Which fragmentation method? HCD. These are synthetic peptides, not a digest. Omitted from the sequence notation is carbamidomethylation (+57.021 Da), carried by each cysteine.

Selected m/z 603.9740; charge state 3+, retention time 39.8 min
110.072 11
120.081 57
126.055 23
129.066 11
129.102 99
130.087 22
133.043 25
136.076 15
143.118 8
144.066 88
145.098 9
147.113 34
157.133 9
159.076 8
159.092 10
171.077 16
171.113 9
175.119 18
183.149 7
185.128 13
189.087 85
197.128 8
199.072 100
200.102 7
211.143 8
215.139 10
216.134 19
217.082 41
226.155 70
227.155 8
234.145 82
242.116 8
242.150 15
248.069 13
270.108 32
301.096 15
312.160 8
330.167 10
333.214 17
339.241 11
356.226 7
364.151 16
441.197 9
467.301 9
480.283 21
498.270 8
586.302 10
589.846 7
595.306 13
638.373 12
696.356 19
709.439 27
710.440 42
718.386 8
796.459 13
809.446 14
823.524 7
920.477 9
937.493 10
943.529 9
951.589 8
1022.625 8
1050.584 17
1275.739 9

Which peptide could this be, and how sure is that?
1) DTASCPKLQLTDFVSK [0.99]

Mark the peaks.
  199.072 b2-H2O
  129.102 y1-H2O
  189.087 a2
  234.145 y2
  226.155 internal PK
  120.081 Imm-F
  217.082 b2
  147.113 y1
  270.108 b3-H2O
  133.043 Imm-C(cam)
  130.087 y1-NH3
  480.283 y4
  696.356 y6
  216.134 y2-H2O
  333.214 y3
  1050.584 y9
  364.151 internal TDF
  242.150 internal LQ
  809.446 y7
  595.306 y5
  248.069 internal SC
  638.373 y11 2+
  339.241 internal PKL
  215.139 internal LT
  330.167 internal LTD
  937.493 y8
  1275.739 y11
  467.301 internal PKLQ
  920.477 y8-NH3
  197.128 internal LT-H2O
  159.076 internal AS
  718.386 y12 2+
  589.846 y10 2+

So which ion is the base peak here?
m/z: 199.072 | Ion: b2-H2O | Description: the first 2 residues (DT), charge 1+ after loss of water

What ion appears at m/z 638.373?
Ion: y11 2+. m/z: 638.373. Corresponds to the last 11 residues (PKLQLTDFVSK), charge 2+.

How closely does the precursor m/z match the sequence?
theoretical_mz=603.9732; error=+1.3 ppm.

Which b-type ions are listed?
b2.